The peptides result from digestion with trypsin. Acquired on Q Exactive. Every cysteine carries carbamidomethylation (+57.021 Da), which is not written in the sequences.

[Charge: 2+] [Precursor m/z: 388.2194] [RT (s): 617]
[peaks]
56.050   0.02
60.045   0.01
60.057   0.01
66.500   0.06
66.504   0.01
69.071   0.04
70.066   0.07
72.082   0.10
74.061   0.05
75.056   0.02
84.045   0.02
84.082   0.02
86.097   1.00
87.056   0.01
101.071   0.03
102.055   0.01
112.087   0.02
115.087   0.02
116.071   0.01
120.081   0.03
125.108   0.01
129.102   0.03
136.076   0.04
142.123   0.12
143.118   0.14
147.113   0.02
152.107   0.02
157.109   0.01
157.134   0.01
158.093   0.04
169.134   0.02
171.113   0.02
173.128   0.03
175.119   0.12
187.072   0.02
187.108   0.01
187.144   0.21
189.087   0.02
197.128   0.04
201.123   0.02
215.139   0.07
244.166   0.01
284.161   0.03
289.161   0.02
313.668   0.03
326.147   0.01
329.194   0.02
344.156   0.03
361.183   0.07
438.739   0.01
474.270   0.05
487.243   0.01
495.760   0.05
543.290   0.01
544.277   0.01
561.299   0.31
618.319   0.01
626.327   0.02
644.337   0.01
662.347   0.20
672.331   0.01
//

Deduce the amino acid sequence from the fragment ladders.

For precursor m/z 388.2194 and charge 2+: neutral mass 774.424 Da.

y series from the C-terminal end, starting value H2O + H+ (19.018):
y1 175.119: +156.101 = R
y(n) 361.183: +186.064 = possibly W, or A + D, or E + G (order not shown)
y(n) 474.270: +113.087 = L/I
y(n) 561.299: +87.029 = S
y(n) 662.347: +101.048 = T
The gap from the last y ion to the whole peptide (MH+) is 113.08, which corresponds to L/I

That gives LTSL<gap 186.064>R; these steps do not settle the rest. Leu and Ile weigh the same, so both are written L.

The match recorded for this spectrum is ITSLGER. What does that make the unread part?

186.064 Da is GE, whose residues add up to 186.064.
Peptide mass: 774.424 Da (calculated).

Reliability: 0.99
Peak annotations:
175.119 → y1
361.183 → y3
474.270 → y4
561.299 → y5
662.347 → y6
215.139 → b2
157.109 → y1-H2O
158.093 → y1-NH3
344.156 → y3-NH3
543.290 → y5-H2O
544.277 → y5-NH3
644.337 → y6-H2O
197.128 → b2-H2O
284.161 → b3-H2O
187.144 → a2
143.118 → int. LG-CO
171.113 → int. LG
173.128 → int. SL-CO
187.072 → int. GE
189.087 → int. TS
201.123 → int. SL
60.045 → imm S
74.061 → imm T
84.045 → imm E-H2O
86.097 → imm L/I
102.055 → imm E
112.087 → imm R-NH3